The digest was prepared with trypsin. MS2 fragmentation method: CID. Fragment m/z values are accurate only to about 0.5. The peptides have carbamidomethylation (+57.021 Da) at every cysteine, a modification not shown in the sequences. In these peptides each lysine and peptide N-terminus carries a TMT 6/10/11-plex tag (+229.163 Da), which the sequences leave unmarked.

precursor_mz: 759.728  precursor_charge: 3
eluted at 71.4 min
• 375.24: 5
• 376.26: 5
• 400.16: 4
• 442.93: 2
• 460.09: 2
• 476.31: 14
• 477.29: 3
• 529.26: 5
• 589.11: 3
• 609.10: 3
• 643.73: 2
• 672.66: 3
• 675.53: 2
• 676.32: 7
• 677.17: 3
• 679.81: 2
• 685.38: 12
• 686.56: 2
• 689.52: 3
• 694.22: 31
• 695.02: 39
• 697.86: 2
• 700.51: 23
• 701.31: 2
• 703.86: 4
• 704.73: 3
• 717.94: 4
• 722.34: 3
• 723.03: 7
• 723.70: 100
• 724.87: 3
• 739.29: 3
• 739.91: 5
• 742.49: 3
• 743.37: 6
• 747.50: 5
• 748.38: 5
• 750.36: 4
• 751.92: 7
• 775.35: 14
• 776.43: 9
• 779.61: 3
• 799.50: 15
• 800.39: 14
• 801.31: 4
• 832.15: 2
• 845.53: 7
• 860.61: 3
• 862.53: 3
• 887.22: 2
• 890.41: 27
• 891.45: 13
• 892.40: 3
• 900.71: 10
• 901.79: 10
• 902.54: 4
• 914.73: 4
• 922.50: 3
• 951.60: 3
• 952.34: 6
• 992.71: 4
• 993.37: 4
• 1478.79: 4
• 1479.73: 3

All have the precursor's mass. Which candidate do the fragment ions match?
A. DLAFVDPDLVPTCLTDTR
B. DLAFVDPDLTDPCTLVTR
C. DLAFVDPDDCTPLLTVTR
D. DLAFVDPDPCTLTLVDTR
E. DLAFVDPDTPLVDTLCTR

C, that is, DLAFVDPDDCTPLLTVTR. Tally of matched b and y ions: 7 for A, 9 for B, 14 for C, 9 for D and 7 for E.

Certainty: 0.99
Peak labels: 694.22 = y12(2+), 890.41 = b6, 799.50 = y7, 775.35 = b5, 476.31 = y4, 891.45 = b6 M+1, 685.38 = y6-NH3 or y12-H2O(2+), 901.79 = b14(2+) or y16-H2O(2+), 900.71 = y8, 776.43 = b5 M+1, 751.92 = y13(2+), 676.32 = b4, 739.91 = b11(2+), 375.24 = y3, 529.26 = b3, 1478.79 = b11, 689.52 = b10(2+), 477.29 = y4 M+1, 1479.73 = b11 M+1, 677.17 = b4 M+1